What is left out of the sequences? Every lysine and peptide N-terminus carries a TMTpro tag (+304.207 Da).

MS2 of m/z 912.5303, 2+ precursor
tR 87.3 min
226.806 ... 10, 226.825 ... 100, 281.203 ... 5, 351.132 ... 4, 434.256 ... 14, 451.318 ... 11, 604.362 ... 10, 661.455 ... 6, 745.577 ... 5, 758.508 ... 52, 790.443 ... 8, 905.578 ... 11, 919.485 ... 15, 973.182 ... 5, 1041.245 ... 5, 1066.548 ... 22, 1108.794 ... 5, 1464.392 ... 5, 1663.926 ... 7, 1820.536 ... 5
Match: ELGWEFPPLK 0.99
Chemical formula: C76[13C]14H136N14[15N]4O21
Share of listed intensity explained: 49%
Bond coverage: 7 of 9
Protein's organism: Bdellovibrio bacteriovorus
Precursor neutral mass: 1823.046 Da
Peak assignments:
758.508 y4
1066.548 b6
919.485 b5
434.256 b1
451.318 y1
905.578 y5
604.362 b3
790.443 b4
661.455 y3

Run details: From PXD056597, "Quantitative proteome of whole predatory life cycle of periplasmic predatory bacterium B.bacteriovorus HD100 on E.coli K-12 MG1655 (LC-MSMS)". The origin of the sample is Bdellovibrio bacteriovorus HD100. Enzyme used for proteolysis: trypsin. Instrument = Orbitrap Fusion Lumos.